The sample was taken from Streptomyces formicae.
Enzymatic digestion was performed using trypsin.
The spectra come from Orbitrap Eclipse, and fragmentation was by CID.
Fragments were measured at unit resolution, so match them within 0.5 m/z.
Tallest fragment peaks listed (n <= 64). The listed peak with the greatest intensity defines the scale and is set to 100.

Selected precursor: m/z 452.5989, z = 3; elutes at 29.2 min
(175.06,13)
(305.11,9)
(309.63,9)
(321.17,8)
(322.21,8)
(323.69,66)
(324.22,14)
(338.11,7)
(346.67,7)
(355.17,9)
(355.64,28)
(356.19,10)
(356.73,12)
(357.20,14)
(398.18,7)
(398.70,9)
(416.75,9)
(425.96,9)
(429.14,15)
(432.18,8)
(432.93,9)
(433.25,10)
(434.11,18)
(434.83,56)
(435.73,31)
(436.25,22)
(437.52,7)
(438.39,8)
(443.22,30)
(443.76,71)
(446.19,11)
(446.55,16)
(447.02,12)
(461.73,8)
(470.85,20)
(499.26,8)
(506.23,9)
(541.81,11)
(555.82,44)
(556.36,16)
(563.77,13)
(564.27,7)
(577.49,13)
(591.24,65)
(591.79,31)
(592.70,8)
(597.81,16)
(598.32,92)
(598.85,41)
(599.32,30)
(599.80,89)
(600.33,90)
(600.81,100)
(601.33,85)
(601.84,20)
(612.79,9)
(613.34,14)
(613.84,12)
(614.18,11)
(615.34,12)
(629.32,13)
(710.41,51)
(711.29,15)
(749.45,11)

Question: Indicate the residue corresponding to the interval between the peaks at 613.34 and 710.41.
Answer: The residue matching the gap of 97.07 is proline (P), residue mass 97.05.

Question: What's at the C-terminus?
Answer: That is arginine (R).

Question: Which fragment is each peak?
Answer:
- y1 +R, 175.06
- y5, 499.26
- y6 +G, 556.36
- y7 +G, 613.34
- y8 +P, 710.41
- y8++, 355.64
- b1 +(+304.21)-Q, 433.25
- b3++ +GR, 323.69
- b8++, 506.23
- b9++ +V, 555.82
- b10++ +A, 591.24
- y8-H2O++, 346.67
- b3-NH3, 629.32
- y8 M+1, 711.29

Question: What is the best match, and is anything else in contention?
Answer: (+304.21)-QGRPGGPGVAR
P(correct): 99%

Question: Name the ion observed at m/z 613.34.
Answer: That's y7 at m/z 613.34, in other words the last 7 residues (GGPGVAR), charge 1+.

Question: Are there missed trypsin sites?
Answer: None were missed.

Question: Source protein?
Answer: Glycosyltransferase 2-like domain-containing protein (KY5_4303c, A0A291QC89), residues 64 to 74.